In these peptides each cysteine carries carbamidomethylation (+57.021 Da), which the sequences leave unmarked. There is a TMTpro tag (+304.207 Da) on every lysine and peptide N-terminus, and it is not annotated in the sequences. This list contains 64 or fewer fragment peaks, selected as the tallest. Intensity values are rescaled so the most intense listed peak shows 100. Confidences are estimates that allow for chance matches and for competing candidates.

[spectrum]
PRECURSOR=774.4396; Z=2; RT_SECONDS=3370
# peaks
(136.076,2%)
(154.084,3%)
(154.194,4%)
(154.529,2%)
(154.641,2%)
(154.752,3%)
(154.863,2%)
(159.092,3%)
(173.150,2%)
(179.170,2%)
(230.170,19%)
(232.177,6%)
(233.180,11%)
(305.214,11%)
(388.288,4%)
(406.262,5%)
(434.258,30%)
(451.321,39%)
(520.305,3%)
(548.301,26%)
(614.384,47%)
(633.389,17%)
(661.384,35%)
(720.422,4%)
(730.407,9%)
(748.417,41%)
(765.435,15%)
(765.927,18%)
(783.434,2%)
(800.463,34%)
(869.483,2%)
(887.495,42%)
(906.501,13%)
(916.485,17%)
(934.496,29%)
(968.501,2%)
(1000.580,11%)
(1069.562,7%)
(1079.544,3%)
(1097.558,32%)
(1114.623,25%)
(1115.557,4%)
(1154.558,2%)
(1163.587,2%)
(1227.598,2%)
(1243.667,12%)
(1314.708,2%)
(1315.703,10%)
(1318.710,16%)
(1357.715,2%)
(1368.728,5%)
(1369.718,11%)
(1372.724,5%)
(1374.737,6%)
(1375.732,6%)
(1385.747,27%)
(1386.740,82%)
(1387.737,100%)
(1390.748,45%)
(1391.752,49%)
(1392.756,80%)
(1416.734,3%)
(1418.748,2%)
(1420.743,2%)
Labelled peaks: y1 +K (451.32) | y2 +Y (614.38) | y3 +W (800.46) | y4 +S (887.50) | y5 +L (1000.58) | y6 +N (1114.62) | b1 +E (434.26) | b2 +N (548.30) | b3 +L (661.38) | b4 +S (748.42) | b5 +W (934.50) | b6 +Y (1097.56) | y3-NH3 (783.43) | y4-H2O (869.48) | b4-H2O (730.41) | b5-H2O (916.49) | b6-H2O (1079.54) | a1 (406.26) | a2 (520.31) | a3 (633.39) | a4 (720.42) | a5 (906.50) | a6 (1069.56) | p-H2O^2 (765.44) | p-NH3^2 (765.93) | imm. Y (136.08) | imm. W (159.09) | intact tag (305.21)
Plausible peptides:
* ENLSWYK (very strong)
Mods: only the fixed ones; Molecular formula: C60[13C]14H112N12[15N]4O19; Calculated mass: 1546.8641 Da; Error: +0.4 ppm; Share of listed intensity explained: 49%; Cleavages seen: 6 of 6; Protein match: Dynamin-1 (Dnm1, P39053); Position in protein: 548-554; Species: Mus musculus; Observed mass: 1546.865 Da; Termini: one end was not made by the enzyme

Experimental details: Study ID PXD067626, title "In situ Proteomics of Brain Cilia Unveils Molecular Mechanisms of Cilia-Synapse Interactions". Sample origin: Mus musculus. Conditions of this sample: extract: streptavidin-enriched biotinylated proteins; fraction: fraction 8. Digestion: trypsin. Fragmented by HCD.